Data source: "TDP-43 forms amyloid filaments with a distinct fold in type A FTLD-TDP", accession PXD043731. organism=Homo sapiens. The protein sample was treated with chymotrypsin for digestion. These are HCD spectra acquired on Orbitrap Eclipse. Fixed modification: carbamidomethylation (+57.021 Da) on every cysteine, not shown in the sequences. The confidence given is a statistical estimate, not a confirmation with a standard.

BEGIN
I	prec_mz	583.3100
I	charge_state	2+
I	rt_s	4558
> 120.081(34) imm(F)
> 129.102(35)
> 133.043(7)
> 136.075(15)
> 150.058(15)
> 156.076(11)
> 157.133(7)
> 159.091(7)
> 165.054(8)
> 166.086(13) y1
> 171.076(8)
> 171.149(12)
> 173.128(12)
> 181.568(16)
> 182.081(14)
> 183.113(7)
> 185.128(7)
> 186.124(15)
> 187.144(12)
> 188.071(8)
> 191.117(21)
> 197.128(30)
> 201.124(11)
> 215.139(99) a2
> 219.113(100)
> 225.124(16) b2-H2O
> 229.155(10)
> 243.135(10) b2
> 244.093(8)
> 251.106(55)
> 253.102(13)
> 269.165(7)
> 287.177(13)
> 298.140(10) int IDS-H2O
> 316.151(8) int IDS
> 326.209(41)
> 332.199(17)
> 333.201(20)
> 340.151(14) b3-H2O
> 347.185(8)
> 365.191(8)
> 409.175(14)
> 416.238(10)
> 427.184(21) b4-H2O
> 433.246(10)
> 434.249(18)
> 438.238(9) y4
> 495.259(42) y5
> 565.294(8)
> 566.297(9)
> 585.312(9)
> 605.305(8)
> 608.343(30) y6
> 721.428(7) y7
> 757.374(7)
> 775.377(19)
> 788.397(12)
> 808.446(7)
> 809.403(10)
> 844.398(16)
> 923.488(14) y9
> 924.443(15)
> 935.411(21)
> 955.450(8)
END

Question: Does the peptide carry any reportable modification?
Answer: No, nothing to report.

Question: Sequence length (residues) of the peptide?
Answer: Its length is 11 residues.

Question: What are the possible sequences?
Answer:
#1 EIDSLIGKGSF, probability 99%